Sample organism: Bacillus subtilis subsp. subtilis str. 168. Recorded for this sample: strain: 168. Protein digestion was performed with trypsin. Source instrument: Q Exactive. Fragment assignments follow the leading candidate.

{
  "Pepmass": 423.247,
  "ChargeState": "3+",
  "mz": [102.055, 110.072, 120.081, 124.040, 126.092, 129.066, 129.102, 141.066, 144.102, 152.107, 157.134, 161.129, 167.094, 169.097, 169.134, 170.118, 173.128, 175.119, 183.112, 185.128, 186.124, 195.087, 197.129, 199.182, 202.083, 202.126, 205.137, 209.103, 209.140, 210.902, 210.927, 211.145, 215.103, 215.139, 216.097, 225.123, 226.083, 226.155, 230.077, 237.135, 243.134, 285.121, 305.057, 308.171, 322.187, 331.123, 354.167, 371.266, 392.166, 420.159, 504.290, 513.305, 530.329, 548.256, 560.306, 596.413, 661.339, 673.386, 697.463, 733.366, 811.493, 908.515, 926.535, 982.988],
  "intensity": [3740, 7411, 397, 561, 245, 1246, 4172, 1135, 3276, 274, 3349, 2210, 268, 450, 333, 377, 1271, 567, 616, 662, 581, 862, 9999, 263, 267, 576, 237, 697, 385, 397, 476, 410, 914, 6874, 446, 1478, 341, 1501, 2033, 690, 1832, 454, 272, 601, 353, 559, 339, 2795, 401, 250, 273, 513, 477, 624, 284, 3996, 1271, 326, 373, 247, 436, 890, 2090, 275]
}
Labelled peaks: none
Shortlist: no reliable match